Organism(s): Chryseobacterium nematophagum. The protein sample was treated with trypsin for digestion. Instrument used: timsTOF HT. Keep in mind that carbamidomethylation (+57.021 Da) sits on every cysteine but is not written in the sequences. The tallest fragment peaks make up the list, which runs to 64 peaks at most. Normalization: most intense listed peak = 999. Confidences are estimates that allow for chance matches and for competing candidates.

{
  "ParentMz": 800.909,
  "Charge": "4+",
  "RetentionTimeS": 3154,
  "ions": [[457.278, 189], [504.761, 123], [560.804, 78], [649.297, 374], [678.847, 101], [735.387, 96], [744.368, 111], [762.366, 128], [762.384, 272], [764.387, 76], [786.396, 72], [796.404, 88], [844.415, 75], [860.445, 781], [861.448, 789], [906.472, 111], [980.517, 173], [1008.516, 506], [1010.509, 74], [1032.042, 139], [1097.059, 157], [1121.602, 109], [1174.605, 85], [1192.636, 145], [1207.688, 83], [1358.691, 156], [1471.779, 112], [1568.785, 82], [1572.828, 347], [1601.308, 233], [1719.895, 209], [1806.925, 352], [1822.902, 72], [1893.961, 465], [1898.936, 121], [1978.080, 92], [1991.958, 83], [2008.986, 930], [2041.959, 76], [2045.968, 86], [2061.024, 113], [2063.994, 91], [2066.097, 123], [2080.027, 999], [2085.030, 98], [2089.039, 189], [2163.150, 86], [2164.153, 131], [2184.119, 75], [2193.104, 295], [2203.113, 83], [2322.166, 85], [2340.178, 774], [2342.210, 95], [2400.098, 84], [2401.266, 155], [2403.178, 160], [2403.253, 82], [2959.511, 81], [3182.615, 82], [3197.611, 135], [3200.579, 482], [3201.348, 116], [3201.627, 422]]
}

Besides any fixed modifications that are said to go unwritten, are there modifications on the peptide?
Nope.

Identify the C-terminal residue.
That is lysine (K).

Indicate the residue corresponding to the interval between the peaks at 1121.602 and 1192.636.
Here the gap is 71.034, a match for alanine (A) with its residue mass of 71.037.

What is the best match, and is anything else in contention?
#1 DKYNQLVFLADSSFTIHMTQEKFPNVK: almost certain

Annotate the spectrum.
y(4): 457.278
b(8)²⁺: 504.761
b(5): 649.297
b(6)-H2O: 744.368
b(6): 762.384
parent-H2O⁴⁺: 796.404
b(7)-NH3: 844.415
y(14)²⁺: 860.445
b(7): 861.448
a(8): 980.517
b(8): 1008.516
y(19)²⁺: 1097.059
b(9): 1121.602
b(10): 1192.636
y(11): 1358.691
y(12): 1471.779
y(13): 1572.828
y(14): 1719.895
y(15): 1806.925
y(16): 1893.961
y(17)-NH3: 1991.958
y(17): 2008.986
y(18): 2080.027
y(19): 2193.104